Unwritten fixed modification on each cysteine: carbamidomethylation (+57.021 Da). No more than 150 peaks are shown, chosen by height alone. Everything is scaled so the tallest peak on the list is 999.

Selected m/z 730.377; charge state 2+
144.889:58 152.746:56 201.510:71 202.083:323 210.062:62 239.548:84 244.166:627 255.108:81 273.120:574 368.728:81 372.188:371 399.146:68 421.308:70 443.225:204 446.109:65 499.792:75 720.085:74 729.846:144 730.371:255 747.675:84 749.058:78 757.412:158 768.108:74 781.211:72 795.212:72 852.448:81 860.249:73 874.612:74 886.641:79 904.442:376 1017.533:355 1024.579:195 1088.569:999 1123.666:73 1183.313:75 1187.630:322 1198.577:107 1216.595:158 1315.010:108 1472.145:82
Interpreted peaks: 244.166 y2, 757.412 y6, 904.442 y7, 1017.533 y8, 1088.569 y9, 1187.630 y10, 202.083 b2, 273.120 b3, 372.188 b4, 443.225 b5, 1216.595 b11, 255.108 b3-H2O, 1198.577 b11-H2O
Candidate peptides:
- NSAVAIM[+15.9949]EGK[+100.0160]VPK (fairly high)
Modified residues: oxidation on M7 and succinylation on K10
Molecular formula: C62H106N16O22S
Calculated mass: 1458.7388 Da
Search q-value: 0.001
From protein: Import motor subunit, mitochondrial (SSC1, P0CS90)
Protein's organism: Saccharomyces cerevisiae
Specificity: one end was not made by the enzyme
Order not shown by the fragments: N1-S2, E8-V11, P12-K13

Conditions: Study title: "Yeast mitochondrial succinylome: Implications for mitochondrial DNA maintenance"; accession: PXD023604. This sample is of Saccharomyces cerevisiae origin. Sample conditions: material: mitochondria (mitoplasts); genotype: wild type; extract: anti-succinyllysine enrichment. Cleaved with trypsin. MS instrument: LTQ Orbitrap Elite | fragmentation: HCD.